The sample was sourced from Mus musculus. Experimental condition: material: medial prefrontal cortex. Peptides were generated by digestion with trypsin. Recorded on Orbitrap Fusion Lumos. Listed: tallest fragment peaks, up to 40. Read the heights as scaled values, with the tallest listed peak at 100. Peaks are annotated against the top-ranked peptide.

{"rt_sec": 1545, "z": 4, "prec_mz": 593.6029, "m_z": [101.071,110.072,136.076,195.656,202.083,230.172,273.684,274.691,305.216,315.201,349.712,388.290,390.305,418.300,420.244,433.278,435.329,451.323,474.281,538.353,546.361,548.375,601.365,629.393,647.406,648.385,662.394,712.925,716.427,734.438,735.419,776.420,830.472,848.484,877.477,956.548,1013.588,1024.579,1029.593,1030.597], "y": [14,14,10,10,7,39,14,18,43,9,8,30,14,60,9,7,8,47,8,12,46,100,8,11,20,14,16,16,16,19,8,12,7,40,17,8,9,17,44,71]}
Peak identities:
  451.323 y1 +K(tmtpro)
  548.375 y2 +P
  274.691 y2^2
  662.394 y6^2
  712.925 y7^2 +T
  418.300 b1 +(tmtpro)-I
  546.361 b2 +Q
  647.406 b3 +T
  734.438 b4 +S
  848.484 b5 +N
  629.393 b3-H2O
  716.427 b4-H2O
  830.472 b5-H2O
  1030.597 b7-H2O
  390.305 a1
  202.083 internal SN
  101.071 imm Q
  305.216 whole tag
Match: (tmtpro)-IQTSNVTNK(tmtpro)NDPK(tmtpro)
Estimated probability: 99%
Alternatives: none
Modified residues: a TMTpro tag on the N-terminus, a TMTpro tag on K9 and a TMTpro tag on K13
Precursor mass error: +5.7 ppm
Matched intensity: 64%
Bond coverage: 9 of 12
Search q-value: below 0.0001
Organism: Mus musculus
Order not fixed by the main ion series: N8-D11